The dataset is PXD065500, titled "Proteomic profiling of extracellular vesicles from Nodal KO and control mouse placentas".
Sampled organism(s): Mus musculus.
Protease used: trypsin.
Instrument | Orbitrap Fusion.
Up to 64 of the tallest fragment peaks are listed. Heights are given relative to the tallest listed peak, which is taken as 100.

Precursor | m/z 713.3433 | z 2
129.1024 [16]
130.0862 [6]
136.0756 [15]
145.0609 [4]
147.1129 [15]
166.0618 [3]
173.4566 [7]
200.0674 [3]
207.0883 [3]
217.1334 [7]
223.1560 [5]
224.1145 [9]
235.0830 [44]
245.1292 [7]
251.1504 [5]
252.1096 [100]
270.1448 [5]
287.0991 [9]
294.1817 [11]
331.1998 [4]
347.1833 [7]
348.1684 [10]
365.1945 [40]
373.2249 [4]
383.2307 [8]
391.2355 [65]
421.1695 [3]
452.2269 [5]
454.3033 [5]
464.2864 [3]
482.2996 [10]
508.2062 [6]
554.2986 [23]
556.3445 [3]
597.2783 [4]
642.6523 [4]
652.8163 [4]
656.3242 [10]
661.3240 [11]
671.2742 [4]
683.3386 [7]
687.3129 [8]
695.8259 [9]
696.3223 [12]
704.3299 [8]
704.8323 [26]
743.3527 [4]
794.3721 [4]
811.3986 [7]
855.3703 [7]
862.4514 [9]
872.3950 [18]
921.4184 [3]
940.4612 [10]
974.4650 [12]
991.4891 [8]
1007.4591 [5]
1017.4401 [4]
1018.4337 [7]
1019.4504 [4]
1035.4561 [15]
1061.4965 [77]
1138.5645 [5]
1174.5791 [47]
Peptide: NHISYQEYPFK
ID confidence: very high
Calculated mass: 1424.6725 Da
Precursor error: -0.3 ppm
Intensity explained: 80%
Backbone bonds with an ion: 10 of 10
From protein: UDP-GalNAc:beta-1,3-N-acetylgalactosaminyltransferase 1 (B3galnt1, Q920V1)
Position in protein: 222-232
Identified fragments:
y1-H2O 129.1024
y1-NH3 130.0862
Y immonium 136.0756
y1 147.1129
internal PF-CO 217.1334
internal HI-CO 223.1560
a2 224.1145
b2-NH3 235.0830
internal PF 245.1292
internal HI 251.1504
b2 252.1096
y2 294.1817
b3-H2O 347.1833
b3-NH3 348.1684
b3 365.1945
y3-H2O 373.2249
y3 391.2355
internal YQE 421.1695
b4 452.2269
internal SYQE 508.2062
y4 554.2986
b5-H2O 597.2783
y10 2+ 656.3242
y5 683.3386
precursor-NH3 2+ 704.8323
b6 743.3527
y6-NH3 794.3721
y6 811.3986
b7-NH3 855.3703
b7 872.3950
y7 974.4650
a8 1007.4591
b8-H2O 1017.4401
b8-NH3 1018.4337
b8-NH3 isotope 1019.4504
b8 1035.4561
y8 1061.4965
y9 1174.5791